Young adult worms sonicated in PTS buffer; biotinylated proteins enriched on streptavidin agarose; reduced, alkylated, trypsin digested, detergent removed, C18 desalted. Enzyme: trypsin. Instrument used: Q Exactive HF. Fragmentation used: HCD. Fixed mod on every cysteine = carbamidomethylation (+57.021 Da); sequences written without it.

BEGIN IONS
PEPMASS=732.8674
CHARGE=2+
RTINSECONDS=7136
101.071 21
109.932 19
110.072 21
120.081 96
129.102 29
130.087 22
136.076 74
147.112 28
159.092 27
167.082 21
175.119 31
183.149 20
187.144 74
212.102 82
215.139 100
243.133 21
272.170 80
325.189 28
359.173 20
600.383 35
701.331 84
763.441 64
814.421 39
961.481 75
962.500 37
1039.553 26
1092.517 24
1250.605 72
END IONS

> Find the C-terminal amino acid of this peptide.
Residue: arginine (R).

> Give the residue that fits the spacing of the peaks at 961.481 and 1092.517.
The spacing comes out at 131.036. That corresponds to methionine (M), residue mass 131.040.

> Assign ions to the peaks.
175.119 -> y1, 272.170 -> y2, 701.331 -> y5, 814.421 -> y6, 961.481 -> y7, 1092.517 -> y8, 1250.605 -> y10, 215.139 -> b2, 187.144 -> a2, 120.081 -> imm F, 159.092 -> imm W

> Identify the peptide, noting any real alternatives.
ITGTMFLWNEPR [0.99]

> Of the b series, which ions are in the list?
b2.

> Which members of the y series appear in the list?
y1, y2, y5, y6, y7, y8 and y10.

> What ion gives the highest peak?
Assignment for m/z 215.139: b2, i.e. the first 2 residues (IT), charge 1+.